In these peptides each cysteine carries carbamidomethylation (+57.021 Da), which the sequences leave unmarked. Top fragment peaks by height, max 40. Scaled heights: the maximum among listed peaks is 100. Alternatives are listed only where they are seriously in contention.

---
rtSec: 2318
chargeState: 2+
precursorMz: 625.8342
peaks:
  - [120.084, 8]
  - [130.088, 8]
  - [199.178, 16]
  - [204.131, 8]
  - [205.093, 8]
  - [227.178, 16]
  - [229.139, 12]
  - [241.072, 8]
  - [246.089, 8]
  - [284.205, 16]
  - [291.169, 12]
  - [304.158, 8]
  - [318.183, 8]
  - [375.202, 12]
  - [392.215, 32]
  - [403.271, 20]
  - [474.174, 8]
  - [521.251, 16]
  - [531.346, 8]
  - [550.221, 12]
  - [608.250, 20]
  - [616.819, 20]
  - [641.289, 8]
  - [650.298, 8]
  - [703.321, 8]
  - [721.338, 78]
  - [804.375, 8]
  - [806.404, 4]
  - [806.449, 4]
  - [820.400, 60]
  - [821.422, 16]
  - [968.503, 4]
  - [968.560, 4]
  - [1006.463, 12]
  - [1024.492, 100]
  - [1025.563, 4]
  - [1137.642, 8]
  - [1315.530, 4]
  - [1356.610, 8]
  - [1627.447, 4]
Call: LLGFVAEETSGK - 0.99
Chemical formula: C56H91N13O19
Theoretical neutral mass: 1249.6554 Da
Error: -1.3 ppm
Bonds covered: 8 of 11
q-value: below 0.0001
Order not shown by the fragments: G3-F4, G11-K12
Identified fragments: immonium F at 120.084 | y1-NH3 at 130.088 | a2 at 199.178 | y2 at 204.131 | b2 at 227.178 | y3 at 291.169 | int. LGF at 318.183 | int. GFVA at 375.202 | y4 at 392.215 | y5 at 521.251 | parent-H2O(2+) at 616.819 | y6 at 650.298 | y7-H2O at 703.321 | y7 at 721.338 | y8 at 820.400 | y10 at 1024.492

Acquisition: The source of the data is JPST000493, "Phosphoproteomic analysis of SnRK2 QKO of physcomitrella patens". Conditions of this sample: organism: Physcomitrella patens. Proteolysis was carried out with trypsin. The mass spectrometer was TripleTOF 5600.